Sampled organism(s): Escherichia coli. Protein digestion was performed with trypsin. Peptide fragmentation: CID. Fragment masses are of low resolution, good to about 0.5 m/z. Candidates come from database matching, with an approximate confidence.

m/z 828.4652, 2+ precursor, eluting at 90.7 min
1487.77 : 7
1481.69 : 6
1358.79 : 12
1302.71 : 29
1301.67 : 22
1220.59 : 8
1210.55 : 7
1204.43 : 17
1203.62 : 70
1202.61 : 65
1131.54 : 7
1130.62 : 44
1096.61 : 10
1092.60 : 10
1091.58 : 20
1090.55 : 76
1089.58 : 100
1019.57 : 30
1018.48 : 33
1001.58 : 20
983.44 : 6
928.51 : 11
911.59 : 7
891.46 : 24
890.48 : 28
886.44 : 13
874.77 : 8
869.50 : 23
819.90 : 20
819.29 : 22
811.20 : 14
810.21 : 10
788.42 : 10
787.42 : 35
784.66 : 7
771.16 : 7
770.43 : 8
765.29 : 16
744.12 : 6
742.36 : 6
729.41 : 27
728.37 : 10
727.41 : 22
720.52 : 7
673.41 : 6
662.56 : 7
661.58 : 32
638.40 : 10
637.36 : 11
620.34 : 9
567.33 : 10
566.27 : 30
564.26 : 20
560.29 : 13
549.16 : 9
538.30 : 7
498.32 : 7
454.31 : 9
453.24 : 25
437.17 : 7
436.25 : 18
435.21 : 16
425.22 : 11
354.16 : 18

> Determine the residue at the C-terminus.
Lysine, symbol K.

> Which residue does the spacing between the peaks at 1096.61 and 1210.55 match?
Delta = 113.94; match: asparagine (N) (residue mass 114.04).

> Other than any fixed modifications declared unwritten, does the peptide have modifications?
The answer is no.

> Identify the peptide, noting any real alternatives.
{"VVVDIEDVNLNSVLK": "99%"}

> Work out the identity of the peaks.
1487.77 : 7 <?>
1481.69 : 6 <a14+>
1358.79 : 12 <y12+>
1302.71 : 29 <?>
1301.67 : 22 <?>
1220.59 : 8 <?>
1210.55 : 7 <b11+>
1204.43 : 17 <?>
1203.62 : 70 <?>
1202.61 : 65 <?>
1131.54 : 7 <y10+ iso1>
1130.62 : 44 <y10+>
1096.61 : 10 <b10+>
1092.60 : 10 <?>
1091.58 : 20 <?>
1090.55 : 76 <?>
1089.58 : 100 <?>
1019.57 : 30 <?>
1018.48 : 33 <?>
1001.58 : 20 <y9+>
983.44 : 6 <?>
928.51 : 11 <?>
911.59 : 7 <?>
891.46 : 24 <?>
890.48 : 28 <?>
886.44 : 13 <y8+>
874.77 : 8 <?>
869.50 : 23 <b8+>
819.90 : 20 <?>
819.29 : 22 <precursor-H2O++>
811.20 : 14 <?>
810.21 : 10 <?>
788.42 : 10 <y7+ iso1>
787.42 : 35 <y7+>
784.66 : 7 <?>
771.16 : 7 <?>
770.43 : 8 <b7+>
765.29 : 16 <?>
744.12 : 6 <?>
742.36 : 6 <a7+>
729.41 : 27 <y13++>
728.37 : 10 <?>
727.41 : 22 <?>
720.52 : 7 <y13-H2O++>
673.41 : 6 <y6+>
662.56 : 7 <?>
661.58 : 32 <?>
638.40 : 10 <?>
637.36 : 11 <b6-H2O+>
620.34 : 9 <?>
567.33 : 10 <?>
566.27 : 30 <?>
564.26 : 20 <?>
560.29 : 13 <y5+>
549.16 : 9 <?>
538.30 : 7 <?>
498.32 : 7 <a5+>
454.31 : 9 <?>
453.24 : 25 <?>
437.17 : 7 <?>
436.25 : 18 <?>
435.21 : 16 <?>
425.22 : 11 <?>
354.16 : 18 <?>

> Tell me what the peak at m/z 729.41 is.
The peak at m/z 729.41 belongs to y13++, i.e. the last 13 residues (VDIEDVNLNSVLK), charge 2+.

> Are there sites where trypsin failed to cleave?
Zero.

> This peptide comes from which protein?
N-acetylmuramoyl-L-alanine amidase AmiC (amiC, P63883), residues 71 to 85.